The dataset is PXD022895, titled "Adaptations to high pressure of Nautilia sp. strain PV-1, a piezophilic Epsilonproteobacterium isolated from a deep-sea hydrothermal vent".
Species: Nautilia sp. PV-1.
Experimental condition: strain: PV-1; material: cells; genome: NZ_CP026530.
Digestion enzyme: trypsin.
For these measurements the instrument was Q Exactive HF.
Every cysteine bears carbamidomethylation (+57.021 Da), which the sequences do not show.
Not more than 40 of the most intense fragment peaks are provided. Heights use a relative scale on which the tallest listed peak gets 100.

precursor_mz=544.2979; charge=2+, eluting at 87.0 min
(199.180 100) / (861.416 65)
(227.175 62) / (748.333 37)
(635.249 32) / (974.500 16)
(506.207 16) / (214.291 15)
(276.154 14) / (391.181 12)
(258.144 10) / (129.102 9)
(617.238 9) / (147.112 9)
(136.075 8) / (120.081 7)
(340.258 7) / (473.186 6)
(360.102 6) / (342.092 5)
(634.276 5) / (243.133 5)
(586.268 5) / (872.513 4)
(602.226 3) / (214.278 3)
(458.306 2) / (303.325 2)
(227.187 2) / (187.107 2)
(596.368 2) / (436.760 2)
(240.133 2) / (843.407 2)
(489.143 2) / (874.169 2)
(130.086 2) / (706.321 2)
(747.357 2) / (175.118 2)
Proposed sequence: ILLIEDDEK 99%
Mods: none
Elemental formula: C48H82N10O18
Theoretical neutral mass: 1086.5809 Da
Precursor error: +0.4 ppm
Bond coverage: 8 of 8
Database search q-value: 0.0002
Source protein: Response regulator receiver domain protein (NAMH_0250, B9L7R6)
Position in protein: 3-11
Measured neutral mass: 1086.581 Da
Peak labels:
m/z 129.102: y_1-H2O
m/z 130.086: y_1-NH3
m/z 147.112: y_1
m/z 199.180: a_2
m/z 227.175: b_2
m/z 243.133: int(IE)
m/z 258.144: y_2-H2O
m/z 276.154: y_2
m/z 340.258: b_3
m/z 342.092: int(EDD-H2O)
m/z 360.102: int(EDD)
m/z 391.181: y_3
m/z 473.186: int(IEDD)
m/z 489.143: int(EDDE)
m/z 506.207: y_4
m/z 617.238: y_5-H2O
m/z 635.249: y_5
m/z 748.333: y_6
m/z 843.407: y_7-H2O
m/z 861.416: y_7
m/z 974.500: y_8